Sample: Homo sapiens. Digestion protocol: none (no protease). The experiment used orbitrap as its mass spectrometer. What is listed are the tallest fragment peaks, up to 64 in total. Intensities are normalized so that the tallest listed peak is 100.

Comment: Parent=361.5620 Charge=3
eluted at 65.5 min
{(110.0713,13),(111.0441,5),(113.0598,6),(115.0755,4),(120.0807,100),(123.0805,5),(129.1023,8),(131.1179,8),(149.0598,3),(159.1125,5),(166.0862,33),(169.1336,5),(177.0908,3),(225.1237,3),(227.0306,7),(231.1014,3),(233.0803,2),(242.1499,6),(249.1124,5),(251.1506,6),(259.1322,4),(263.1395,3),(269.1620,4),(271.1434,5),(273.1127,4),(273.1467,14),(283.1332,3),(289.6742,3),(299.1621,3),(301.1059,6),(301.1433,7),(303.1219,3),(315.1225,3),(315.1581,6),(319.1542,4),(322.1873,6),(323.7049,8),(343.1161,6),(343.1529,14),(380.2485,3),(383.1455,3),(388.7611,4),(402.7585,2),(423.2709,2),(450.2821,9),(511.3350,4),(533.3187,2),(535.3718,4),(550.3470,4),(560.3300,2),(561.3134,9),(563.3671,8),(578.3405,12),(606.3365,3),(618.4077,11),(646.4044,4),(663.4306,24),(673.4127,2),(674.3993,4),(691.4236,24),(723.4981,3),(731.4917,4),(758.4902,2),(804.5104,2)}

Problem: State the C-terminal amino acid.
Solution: The residue is phenylalanine (F).

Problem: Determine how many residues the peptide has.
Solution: 9 amino acid residues.

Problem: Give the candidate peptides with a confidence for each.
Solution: LQKAHLILF (confidence 0.99)

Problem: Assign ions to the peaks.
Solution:
imm(H) 110.0713
imm(F) 120.0807
y_1+ 166.0862
b_2-NH3+ 225.1237
b_2+ 242.1499
int. HL 251.1506
b_5++ 289.6742
int. AHL 322.1873
b_7++ 402.7585
b_4-H2O+ 423.2709
int. KAHL 450.2821
a_5+ 550.3470
b_5-H2O+ 560.3300
b_5-NH3+ 561.3134
b_5+ 578.3405
a_6+ 663.4306
b_6-H2O+ 673.4127
b_6-NH3+ 674.3993
b_6+ 691.4236
b_7+ 804.5104